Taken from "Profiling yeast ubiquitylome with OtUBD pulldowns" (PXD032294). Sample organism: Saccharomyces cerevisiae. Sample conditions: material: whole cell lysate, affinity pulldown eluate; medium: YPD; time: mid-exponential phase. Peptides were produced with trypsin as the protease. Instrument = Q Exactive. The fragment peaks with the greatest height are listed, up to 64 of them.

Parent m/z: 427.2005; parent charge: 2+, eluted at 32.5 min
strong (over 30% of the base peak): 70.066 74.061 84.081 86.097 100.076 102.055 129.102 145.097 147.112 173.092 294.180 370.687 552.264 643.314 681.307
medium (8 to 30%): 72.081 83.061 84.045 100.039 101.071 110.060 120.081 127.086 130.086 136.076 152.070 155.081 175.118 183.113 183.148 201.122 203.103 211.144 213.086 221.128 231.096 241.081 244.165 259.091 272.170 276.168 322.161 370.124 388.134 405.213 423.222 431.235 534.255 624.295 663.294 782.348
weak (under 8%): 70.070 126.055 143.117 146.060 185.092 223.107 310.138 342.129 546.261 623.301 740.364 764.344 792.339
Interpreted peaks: 147.112 is y1+ +K; 294.180 is y2+ +F; 423.222 is y3+ +E; 552.264 is y4+ +E; 681.307 is y5+ +E; 782.348 is y6+ +T; 173.092 is b2+ +AT; 129.102 is y1-H2O+; 130.086 is y1-NH3+; 276.168 is y2-H2O+; 405.213 is y3-H2O+; 534.255 is y4-H2O+; 663.294 is y5-H2O+; 764.344 is y6-H2O+; 155.081 is b2-H2O+; 145.097 is a2+; 370.124 is int EEE-H2O; 388.134 is int EEE; 74.061 is immonium T; 84.045 is immonium E-H2O; 84.081 is immonium K-NH3; 102.055 is immonium E; 120.081 is immonium F
Match: ATEEEFK
Match probability: 99%
Theoretical neutral mass: 852.3865 Da
Intensity explained: 50%
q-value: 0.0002
Precursor neutral mass: 852.386 Da
Order taken from the database: none